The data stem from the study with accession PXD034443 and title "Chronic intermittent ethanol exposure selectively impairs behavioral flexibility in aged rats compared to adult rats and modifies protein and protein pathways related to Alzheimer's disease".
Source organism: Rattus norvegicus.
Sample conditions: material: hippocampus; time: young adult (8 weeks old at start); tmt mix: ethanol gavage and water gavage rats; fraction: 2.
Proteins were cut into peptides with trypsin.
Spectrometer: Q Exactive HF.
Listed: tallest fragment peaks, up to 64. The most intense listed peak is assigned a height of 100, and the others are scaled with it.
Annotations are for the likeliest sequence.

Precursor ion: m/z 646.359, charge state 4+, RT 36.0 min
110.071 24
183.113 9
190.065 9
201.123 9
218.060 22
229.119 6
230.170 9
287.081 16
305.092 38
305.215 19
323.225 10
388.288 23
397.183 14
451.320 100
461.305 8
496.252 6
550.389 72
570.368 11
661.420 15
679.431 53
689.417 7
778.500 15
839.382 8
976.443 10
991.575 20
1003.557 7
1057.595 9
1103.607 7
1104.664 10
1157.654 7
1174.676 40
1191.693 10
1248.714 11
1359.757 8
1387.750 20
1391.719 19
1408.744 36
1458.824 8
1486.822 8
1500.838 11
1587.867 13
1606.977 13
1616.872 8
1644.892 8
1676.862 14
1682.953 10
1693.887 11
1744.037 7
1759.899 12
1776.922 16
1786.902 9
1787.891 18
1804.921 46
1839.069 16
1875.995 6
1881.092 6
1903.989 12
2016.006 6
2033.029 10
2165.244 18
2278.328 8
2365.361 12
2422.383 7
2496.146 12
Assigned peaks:
110.071: imm H
183.113: SL-H2O internal
190.065: a2
201.123: SL internal
218.060: b2
229.119: VE internal
287.081: b3-H2O
305.092: b3
305.215: intact tag
397.183: PGGGQ internal
451.320: y1
496.252: PGGGQV internal
550.389: y2
570.368: HK[TMTpro] internal
661.420: y3-H2O
679.431: y3
778.500: y4
839.382: b8
976.443: b9
1157.654: y9-NH3
1174.676: y9
1391.719: b10-NH3
1408.744: b10
1606.977: y10
1676.862: b14
1744.037: y11
1776.922: a15
1786.902: b15-H2O
1787.891: b15-NH3
1804.921: b15
1875.995: a16
1881.092: y12
1903.989: b16
2016.006: b17-NH3
2033.029: b17
2165.244: y15
2278.328: y16
2365.361: y17
2422.383: y18
Proposed peptide: C[Carbamidomethyl]GSLGNIHHK[TMTpro]PGGGQVEVK[TMTpro]
Probability: 99%
Theoretical neutral mass: 2581.4044 Da
Explained intensity: 73%
Bond coverage: 13 of 18